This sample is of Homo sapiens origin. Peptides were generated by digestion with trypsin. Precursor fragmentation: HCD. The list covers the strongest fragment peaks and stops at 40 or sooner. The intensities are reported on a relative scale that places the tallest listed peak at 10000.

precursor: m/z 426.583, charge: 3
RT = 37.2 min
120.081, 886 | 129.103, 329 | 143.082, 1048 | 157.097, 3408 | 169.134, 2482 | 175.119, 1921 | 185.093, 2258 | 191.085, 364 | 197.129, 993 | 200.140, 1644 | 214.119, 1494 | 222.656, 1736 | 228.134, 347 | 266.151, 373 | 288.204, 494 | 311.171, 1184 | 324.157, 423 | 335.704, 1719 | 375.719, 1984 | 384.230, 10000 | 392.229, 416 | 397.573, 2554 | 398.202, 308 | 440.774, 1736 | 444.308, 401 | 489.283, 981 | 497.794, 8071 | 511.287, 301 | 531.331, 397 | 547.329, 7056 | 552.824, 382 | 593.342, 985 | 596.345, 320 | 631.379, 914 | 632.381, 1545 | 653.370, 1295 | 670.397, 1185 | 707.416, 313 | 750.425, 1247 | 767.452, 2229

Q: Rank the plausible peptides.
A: SPVNLPPELRR - 0.99

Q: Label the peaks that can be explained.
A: y6^2 (384.230), y8^2 (497.794), y9^2 (547.329), a2 (157.097), y10^3 (397.573), internal-PV-CO (169.134), b2 (185.093), y6 (767.452), y6-NH3^2 (375.719), y1 (175.119), y3^2 (222.656), y7^2 (440.774), y5^2 (335.704), internal-NL-CO (200.140), internal-VN (214.119), y5-NH3 (653.370), y6-NH3 (750.425), y5 (670.397), internal-PVN (311.171), internal-PV (197.129), internal-PPELR (593.342), y8-NH3^2 (489.283), internal-PPE (324.157), y3 (444.308), b3-H2O (266.151), internal-NL (228.134), b4 (398.202), b5 (511.287)